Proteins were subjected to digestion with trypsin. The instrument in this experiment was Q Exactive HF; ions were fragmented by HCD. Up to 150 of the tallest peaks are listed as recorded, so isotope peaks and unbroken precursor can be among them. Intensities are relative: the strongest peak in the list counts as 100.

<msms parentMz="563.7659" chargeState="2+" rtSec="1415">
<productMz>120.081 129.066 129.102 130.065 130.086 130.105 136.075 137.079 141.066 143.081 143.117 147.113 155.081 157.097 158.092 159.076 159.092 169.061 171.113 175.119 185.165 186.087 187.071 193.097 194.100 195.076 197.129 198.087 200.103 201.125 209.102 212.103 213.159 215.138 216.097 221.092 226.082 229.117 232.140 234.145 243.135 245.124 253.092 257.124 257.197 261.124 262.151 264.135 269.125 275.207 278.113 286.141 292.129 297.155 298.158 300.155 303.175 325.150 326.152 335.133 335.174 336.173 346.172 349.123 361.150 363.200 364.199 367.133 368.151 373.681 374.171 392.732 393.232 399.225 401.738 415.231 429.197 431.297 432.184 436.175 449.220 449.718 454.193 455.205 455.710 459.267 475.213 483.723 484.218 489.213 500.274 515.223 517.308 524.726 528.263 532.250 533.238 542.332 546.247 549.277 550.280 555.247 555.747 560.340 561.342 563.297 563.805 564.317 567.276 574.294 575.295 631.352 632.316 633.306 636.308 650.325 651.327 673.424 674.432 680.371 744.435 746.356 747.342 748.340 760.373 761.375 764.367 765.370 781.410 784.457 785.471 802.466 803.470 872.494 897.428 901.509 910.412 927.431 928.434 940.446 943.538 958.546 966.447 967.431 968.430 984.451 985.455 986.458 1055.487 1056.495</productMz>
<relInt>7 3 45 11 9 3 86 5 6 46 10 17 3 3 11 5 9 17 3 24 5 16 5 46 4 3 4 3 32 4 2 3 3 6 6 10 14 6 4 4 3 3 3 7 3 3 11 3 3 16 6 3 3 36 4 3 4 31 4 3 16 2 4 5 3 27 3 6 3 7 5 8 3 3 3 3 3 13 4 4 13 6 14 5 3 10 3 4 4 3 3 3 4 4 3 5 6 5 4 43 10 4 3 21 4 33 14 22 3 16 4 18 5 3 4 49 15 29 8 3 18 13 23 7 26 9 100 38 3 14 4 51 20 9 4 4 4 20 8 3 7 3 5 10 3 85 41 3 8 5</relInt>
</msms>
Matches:
#1 AAGYNTWTSR [secure]
Molecular formula: C49H71N15O16
Calculated mass: 1125.5203 Da
Matched intensity: 50%
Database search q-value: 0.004
Annotated peaks: 764.367 is y6, 136.075 is Y immonium, 984.451 is y8, 650.325 is y5, 143.081 is b2, 193.097 is internal GY-CO, 549.277 is y4, 985.455 is y8 isotope, 765.370 is y6 isotope, 200.103 is b3, 363.200 is y3, 175.119 is y1, 747.342 is y6-NH3, 927.431 is y7, 651.327 is y5 isotope, 746.356 is y6-H2O, 262.151 is y2, 158.092 is y1-NH3, 221.092 is internal GY, 550.280 is y4 isotope, 967.431 is y8-NH3, 159.092 is W immonium, 1055.487 is y9, 928.434 is y7 isotope, 748.340 is y6-NH3 isotope, 373.681 is y6-H2O++, 216.097 is internal NT, 278.113 is internal YN, 632.316 is y5-H2O, 966.447 is y8-H2O, 532.250 is y4-NH3, 137.079 is Y immonium isotope, 374.171 is y6-NH3++, 1056.495 is y9 isotope, 484.218 is y8-NH3++, 346.172 is y3-NH3, 910.412 is y7-NH3, 483.723 is y8-H2O++, 194.100 is internal GY-CO isotope, 968.430 is y8-NH3 isotope, 986.458 is y8 2nd isotope, 129.066 is internal AG, 198.087 is internal NT-H2O, 335.133 is internal GYN, 245.124 is y2-NH3, 292.129 is internal AGY